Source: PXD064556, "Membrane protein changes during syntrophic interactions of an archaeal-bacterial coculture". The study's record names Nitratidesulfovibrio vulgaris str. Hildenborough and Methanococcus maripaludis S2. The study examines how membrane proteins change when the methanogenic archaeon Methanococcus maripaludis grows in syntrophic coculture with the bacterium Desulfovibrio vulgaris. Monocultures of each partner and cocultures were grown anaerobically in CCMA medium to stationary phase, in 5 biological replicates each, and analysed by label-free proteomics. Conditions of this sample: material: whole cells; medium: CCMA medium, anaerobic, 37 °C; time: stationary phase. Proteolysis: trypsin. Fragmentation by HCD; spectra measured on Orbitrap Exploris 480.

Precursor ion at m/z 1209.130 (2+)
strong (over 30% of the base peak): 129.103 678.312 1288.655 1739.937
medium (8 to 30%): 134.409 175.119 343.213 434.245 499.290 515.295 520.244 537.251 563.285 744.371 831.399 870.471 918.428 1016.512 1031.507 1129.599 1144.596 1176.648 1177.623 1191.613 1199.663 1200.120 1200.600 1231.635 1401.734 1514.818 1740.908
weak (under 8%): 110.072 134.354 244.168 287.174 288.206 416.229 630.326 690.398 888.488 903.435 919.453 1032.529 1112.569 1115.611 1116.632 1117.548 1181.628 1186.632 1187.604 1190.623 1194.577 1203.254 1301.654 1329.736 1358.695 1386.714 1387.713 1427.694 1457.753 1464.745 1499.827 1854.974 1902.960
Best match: SAKFEDPQLLGSLLSSGGDTAPAR
Est. probability: 99%
Not ruled out: nothing close
Mods: none | Chemical formula: C104H169N29O37 | Monoisotopic mass: 2416.2234 Da | Intensity explained: 69% | Bond coverage: 17 of 23 | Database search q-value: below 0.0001 | Protein match: Leucine-binding protein domain-containing protein (DVU_0810, Q72DW9) | Precursor neutral mass: 2416.245 Da
Assigned peaks:
m/z 175.12: y1
m/z 343.21: y3
m/z 515.30: y5
m/z 630.33: y6
m/z 744.37: y8
m/z 831.40: y9
m/z 918.43: y10
m/z 1031.51: y11
m/z 1144.60: y12
m/z 1231.64: y13
m/z 1288.66: y14
m/z 1401.73: y15
m/z 1514.82: y16
m/z 1739.94: y18
m/z 870.47: y18 2+
m/z 1854.97: y19
m/z 287.17: b3
m/z 434.25: b4
m/z 563.29: b5
m/z 678.31: b6
m/z 903.44: b8
m/z 1016.51: b9
m/z 1129.60: b10
m/z 1186.63: b11
m/z 1386.71: b13
m/z 1499.83: b14
m/z 1902.96: b19
m/z 919.45: y19-NH3 2+
m/z 416.23: b4-H2O
m/z 1112.57: b10-NH3
m/z 1200.12: prec-H2O 2+
m/z 1200.60: prec-NH3 2+
m/z 520.24: internal KFED
m/z 1387.71: b13 M+1